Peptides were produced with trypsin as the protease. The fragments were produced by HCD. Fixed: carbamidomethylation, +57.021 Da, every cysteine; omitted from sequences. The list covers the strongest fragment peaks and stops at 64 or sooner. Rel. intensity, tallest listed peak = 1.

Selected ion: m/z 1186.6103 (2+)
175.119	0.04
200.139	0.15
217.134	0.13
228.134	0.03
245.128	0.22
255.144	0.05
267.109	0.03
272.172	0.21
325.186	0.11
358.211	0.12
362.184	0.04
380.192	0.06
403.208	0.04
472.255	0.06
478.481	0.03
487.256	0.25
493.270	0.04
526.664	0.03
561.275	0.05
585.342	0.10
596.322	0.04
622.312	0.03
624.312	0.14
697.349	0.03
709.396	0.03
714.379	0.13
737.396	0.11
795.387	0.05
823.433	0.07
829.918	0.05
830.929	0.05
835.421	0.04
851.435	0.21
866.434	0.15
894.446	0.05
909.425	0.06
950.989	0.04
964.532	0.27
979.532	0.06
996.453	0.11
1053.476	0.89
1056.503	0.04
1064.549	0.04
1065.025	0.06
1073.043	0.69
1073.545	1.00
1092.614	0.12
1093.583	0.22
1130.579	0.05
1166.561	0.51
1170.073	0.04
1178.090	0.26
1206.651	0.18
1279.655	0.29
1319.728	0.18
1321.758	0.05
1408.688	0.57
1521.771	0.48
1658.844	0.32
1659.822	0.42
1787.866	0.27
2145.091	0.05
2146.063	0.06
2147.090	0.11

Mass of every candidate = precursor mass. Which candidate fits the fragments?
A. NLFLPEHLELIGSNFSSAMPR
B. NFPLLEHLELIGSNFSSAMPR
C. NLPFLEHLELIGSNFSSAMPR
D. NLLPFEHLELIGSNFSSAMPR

The answer is C. Totals of matched b and y ions: 26 for A, 25 for B, 29 for C and 26 for D.

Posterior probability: 99%
Peak assignments: 175.119 (y(1)), 200.139 (a(2)), 217.134 (PF-CO internal), 228.134 (b(2)), 245.128 (PF internal), 255.144 (y(2)-NH3), 267.109 (EH internal), 272.172 (y(2)), 325.186 (b(3)), 358.211 (LPF internal), 362.184 (LEH-H2O internal), 380.192 (LEH internal), 403.208 (y(3)), 472.255 (b(4)), 487.256 (PFLE internal), 561.275 (y(5)), 585.342 (b(5)), 624.312 (PFLEH internal), 697.349 (b(6)-NH3), 714.379 (b(6)), 737.396 (PFLEHL internal), 795.387 (y(7)), 829.918 (y(15)++), 851.435 (b(7)), 894.446 (y(16)++), 909.425 (y(8)), 950.989 (y(17)++), 964.532 (b(8)), 996.453 (y(9)), 1053.476 (y(10)), 1064.549 (y(19)-NH3++), 1073.043 (y(19)++), 1073.545 (y(19)++ isotope), 1093.583 (b(9)), 1166.561 (y(11)), 1178.090 (prec-NH3++), 1206.651 (b(10)), 1279.655 (y(12)), 1319.728 (b(11)), 1408.688 (y(13)), 1521.771 (y(14)), 1658.844 (y(15)), 1787.866 (y(16)), 2145.091 (y(19))